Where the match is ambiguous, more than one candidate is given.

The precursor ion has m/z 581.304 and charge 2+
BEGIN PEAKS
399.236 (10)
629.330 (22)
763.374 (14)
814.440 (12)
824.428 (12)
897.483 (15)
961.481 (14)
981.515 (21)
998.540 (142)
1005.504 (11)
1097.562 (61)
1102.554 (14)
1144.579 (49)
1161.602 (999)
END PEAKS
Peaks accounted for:
* 763.37 = y6
* 1005.50 = y8
* 399.24 = b3
* 824.43 = b7
* 1161.60 = precursor
ID: REIPQAERY
Estimated probability: 0.90
Modified residues: none; Elemental formula: C50H80N16O16; Organism: Homo sapiens; Measured neutral mass: 1160.593 Da; Residues whose order the peaks leave open: E2-I3, P4-E7, R8-Y9

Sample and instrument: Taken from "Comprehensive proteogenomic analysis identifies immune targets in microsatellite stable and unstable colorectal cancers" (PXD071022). The sample material stems from Homo sapiens. Sample details: material: primary tumor tissue (sigmoid colon); clinical group: colon adenocarcinoma; extract: HLA class I peptides (W6/32 immunoprecipitation). The spectra come from peptides that were not subjected to protease digestion. Source instrument: Orbitrap Ascend.